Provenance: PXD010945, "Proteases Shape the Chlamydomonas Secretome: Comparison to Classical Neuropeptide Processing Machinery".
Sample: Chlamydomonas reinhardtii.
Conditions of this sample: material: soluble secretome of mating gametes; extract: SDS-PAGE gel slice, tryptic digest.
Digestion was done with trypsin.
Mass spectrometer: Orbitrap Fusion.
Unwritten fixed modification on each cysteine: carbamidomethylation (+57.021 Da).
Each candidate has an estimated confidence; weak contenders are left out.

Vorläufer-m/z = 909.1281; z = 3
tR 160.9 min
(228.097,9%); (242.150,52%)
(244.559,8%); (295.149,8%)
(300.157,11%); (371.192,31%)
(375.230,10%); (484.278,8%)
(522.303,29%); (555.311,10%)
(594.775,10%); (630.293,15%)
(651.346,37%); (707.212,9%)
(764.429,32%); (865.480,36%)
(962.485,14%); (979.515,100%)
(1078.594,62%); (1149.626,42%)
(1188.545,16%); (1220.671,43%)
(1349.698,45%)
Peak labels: 375.23 y3 +SLR | 522.30 y4 +F | 651.35 y5 +E | 764.43 y6 +I | 865.48 y7 +T | 979.52 y8 +N | 1078.59 y9 +V | 1149.63 y10 +A | 1220.67 y11 +A | 1349.70 y12 +E | 242.15 b2 +LQ | 371.19 b3 +E | 484.28 b4 +L | 555.31 b5 +A | 962.49 y8-NH3 | 1188.55 b12-H2O | 300.16 int(LAD)
Peptide matches:
- LQELADSGFSASAVEAAVNTIEFSLR - 99%
Modified residues: none | Error: +0.7 ppm | Explained intensity: 91% | Backbone bonds with an ion: 14 of 25 | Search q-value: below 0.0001 | Protein: Peptidase M16C associated domain-containing protein (CHLRE_01g020918v5, A0A2K3E651) | Protein's organism: Chlamydomonas reinhardtii | Observed mass: 2724.362 Da